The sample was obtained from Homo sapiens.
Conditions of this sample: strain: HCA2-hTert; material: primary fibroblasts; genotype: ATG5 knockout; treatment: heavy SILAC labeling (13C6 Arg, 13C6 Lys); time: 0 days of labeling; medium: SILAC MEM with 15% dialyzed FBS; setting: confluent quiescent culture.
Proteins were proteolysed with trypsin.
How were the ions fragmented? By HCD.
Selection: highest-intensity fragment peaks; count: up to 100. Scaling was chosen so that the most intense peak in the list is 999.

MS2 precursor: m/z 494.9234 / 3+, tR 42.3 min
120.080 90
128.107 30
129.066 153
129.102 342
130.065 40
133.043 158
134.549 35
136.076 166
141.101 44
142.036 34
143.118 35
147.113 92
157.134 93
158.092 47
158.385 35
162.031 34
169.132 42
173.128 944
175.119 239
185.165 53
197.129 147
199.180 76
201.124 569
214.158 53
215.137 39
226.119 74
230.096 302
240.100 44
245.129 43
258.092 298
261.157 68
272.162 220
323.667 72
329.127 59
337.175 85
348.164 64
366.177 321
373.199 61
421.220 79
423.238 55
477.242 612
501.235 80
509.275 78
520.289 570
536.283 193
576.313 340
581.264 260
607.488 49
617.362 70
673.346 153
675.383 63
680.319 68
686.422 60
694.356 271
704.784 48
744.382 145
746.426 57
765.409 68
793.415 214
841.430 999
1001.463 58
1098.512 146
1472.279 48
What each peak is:
- imm(C(cam)), 133.043
- imm(Y), 136.076
- y1-NH3, 158.092
- a2, 173.128
- y1, 175.119
- b2, 201.124
- int(PC[Carbamidomethyl]-CO), 230.096
- int(PC[Carbamidomethyl]), 258.092
- b3, 272.162
- int(C[Carbamidomethyl]PA), 329.127
- y5²⁺, 337.175
- y7²⁺, 421.220
- y8²⁺, 501.235
- y4, 536.283
- y5, 673.346
- y6, 744.382
- y7, 841.430
- y8, 1001.463
- y9, 1098.512
Potential peptides: {"SLAIPC[Carbamidomethyl]PAHYTPR": "99%"}
Modifications: carbamidomethylation on C6; Elemental formula: C66H103N19O18S; Cleavages seen: 9 of 12; Observed mass: 1481.748 Da; Order not shown by the fragments: S1-L2, Y10-P12